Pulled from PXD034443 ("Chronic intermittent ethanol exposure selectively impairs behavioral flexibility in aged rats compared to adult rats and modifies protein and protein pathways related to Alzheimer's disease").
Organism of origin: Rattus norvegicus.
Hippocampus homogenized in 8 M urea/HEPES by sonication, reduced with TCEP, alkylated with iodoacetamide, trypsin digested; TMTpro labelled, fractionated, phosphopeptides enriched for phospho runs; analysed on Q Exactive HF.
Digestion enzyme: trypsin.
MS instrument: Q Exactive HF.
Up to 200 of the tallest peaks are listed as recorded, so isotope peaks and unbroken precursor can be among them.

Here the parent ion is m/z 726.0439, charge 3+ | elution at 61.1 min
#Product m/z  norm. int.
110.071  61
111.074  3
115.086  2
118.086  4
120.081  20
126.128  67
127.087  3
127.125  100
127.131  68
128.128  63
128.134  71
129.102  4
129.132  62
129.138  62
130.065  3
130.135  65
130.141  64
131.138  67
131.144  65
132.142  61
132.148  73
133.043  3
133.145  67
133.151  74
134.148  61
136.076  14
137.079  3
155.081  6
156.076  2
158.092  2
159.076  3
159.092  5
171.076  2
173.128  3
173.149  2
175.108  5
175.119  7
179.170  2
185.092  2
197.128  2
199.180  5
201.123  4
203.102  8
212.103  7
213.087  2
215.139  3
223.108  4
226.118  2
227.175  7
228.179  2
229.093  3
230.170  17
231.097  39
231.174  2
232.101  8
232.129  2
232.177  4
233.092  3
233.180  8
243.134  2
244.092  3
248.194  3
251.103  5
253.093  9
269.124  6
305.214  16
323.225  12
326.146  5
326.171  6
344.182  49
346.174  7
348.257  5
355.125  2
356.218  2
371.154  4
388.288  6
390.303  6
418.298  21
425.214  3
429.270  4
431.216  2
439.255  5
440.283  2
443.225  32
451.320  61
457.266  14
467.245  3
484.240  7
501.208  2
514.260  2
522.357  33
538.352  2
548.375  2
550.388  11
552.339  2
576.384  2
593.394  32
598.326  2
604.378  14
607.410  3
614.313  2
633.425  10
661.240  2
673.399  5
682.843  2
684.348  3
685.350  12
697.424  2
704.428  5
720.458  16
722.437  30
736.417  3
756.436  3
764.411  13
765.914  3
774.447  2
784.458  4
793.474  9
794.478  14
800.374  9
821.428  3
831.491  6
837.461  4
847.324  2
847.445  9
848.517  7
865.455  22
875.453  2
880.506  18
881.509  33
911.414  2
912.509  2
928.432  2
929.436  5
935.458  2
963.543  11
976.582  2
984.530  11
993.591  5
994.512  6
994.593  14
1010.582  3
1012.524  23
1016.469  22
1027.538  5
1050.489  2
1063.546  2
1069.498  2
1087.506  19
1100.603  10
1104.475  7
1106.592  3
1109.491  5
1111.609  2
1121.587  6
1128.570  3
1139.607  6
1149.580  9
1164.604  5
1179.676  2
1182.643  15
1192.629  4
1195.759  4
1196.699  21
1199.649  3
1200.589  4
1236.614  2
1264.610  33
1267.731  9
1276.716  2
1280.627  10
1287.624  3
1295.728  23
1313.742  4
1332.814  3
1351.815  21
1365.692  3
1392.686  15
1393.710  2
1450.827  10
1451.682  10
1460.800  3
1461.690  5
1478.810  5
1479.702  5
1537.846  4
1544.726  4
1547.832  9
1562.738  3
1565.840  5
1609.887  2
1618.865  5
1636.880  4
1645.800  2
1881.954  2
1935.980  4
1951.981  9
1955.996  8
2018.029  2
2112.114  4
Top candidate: [TMTpro]-LWC[Carbamidomethyl]TFHDQSM[Oxidation]VK[TMTpro] [high, 99%]
Molecular formula: C85[13C]14H152N20[15N]4O26S2
Monoisotopic mass: 2175.1102 Da
Error: -0.2 ppm
Explained intensity: 61%
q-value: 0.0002
Observed mass: 2175.110 Da
Order not shown by the fragments: none
Ions assigned:
- 110.071: imm. H
- 111.074: imm. H+i
- 120.081: imm. F
- 126.128: reporter ion
- 127.125: reporter ion
- 127.131: reporter ion
- 128.128: reporter ion
- 128.134: reporter ion
- 129.132: reporter ion
- 129.138: reporter ion
- 130.135: reporter ion
- 130.141: reporter ion
- 131.138: reporter ion
- 131.144: reporter ion
- 132.142: reporter ion
- 132.148: reporter ion
- 133.043: imm. C(cam)
- 133.145: reporter ion
- 133.151: reporter ion
- 134.148: reporter ion
- 159.092: imm. W
- 305.214: intact tag
- 390.303: a1
- 418.298: b1
- 451.320: y1
- 501.208: TFHD internal
- 550.388: y2
- 576.384: a2
- 604.378: b2
- 633.425: y3-CH4SO
- 697.424: y3
- 720.458: y4-CH4SO
- 736.417: a3
- 764.411: b3
- 784.458: y4
- 837.461: a4
- 847.445: b4-H2O
- 848.517: y5-CH4SO
- 865.455: b4
- 912.509: y5
- 963.543: y6-CH4SO
- 984.530: a5
- 994.512: b5-H2O
- 1012.524: b5
- 1027.538: y6
- 1100.603: y7-CH4SO
- 1121.587: a6
- 1149.580: b6
- 1164.604: y7
- 1236.614: a7
- 1264.610: b7
- 1461.690: b9-H2O
- 1479.702: b9
- 1562.738: b10-CH4SO